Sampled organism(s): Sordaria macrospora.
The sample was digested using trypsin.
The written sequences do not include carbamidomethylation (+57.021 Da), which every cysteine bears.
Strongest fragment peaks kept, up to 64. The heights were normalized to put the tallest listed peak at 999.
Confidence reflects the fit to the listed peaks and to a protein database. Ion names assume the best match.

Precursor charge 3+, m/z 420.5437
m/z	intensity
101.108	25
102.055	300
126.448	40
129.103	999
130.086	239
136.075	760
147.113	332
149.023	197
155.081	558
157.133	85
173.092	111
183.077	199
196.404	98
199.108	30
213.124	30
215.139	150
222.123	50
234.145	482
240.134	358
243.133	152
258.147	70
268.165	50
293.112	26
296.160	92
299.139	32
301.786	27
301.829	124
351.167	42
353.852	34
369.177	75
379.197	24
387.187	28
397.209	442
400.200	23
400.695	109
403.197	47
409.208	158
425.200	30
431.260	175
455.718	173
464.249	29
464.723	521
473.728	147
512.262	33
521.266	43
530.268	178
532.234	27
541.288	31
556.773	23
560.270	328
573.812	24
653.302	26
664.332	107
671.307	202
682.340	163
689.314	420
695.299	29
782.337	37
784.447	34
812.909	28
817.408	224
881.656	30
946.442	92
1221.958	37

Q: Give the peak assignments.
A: immonium K = 101.108; a1 = 102.055; y1-H2O = 129.103; y1-NH3 = 130.086; immonium Y = 136.075; y1 = 147.113; a2 = 173.092; b2-H2O = 183.077; y3++ = 199.108; internal LE-CO = 215.139; y2 = 234.145; internal LE = 243.133; internal EY = 293.112; b3-H2O = 296.160; y8+++ = 353.852; internal EKE-H2O = 369.177; y3-H2O = 379.197; internal EKE = 387.187; y3 = 397.209; y6-H2O++ = 400.200; y6-NH3++ = 400.695; y6++ = 409.208; b4-H2O = 425.200; y7-H2O++ = 464.723; y7++ = 473.728; y8-H2O++ = 521.266; y8++ = 530.268; y4 = 560.270; y5-H2O = 671.307; b6-H2O = 682.340; y5 = 689.314; y6 = 817.408; y7 = 946.442

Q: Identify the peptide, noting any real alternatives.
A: EALEKEYYSK
Match probability: 99%
Not ruled out: -